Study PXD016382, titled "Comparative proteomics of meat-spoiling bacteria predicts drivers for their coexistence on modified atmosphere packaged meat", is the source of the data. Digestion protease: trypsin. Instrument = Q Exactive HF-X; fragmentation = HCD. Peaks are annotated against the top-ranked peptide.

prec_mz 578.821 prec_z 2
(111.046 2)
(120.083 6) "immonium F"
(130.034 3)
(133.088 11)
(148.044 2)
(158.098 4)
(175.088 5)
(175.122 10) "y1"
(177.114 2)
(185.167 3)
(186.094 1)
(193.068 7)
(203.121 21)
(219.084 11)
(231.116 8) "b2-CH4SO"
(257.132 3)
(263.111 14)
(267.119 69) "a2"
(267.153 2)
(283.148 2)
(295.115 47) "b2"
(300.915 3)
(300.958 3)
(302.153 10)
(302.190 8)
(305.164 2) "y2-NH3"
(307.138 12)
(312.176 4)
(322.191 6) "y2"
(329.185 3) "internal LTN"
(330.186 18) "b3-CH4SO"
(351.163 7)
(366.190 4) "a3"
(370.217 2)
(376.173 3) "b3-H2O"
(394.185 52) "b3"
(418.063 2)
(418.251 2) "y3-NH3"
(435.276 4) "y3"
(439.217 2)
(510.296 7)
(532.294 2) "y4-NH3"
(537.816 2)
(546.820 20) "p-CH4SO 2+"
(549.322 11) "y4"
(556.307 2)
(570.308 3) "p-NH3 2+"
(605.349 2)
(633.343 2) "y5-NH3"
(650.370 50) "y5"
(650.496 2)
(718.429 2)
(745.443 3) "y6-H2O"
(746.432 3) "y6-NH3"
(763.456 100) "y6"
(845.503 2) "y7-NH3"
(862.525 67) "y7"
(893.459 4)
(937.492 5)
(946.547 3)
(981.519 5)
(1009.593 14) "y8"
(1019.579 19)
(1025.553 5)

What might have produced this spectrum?
  M[+15.9949]FVLTNIFR (almost certain, 99%)

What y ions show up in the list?
y1, y2, y3, y4, y5, y6, y7 and y8.

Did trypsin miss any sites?
Zero missed sites.

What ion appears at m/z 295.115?
Peak at m/z 295.115, assigned b2: the first 2 residues (MF), charge 1+.

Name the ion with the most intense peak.
m/z 763.456 is due to y6, that is, the last 6 residues (LTNIFR), charge 1+.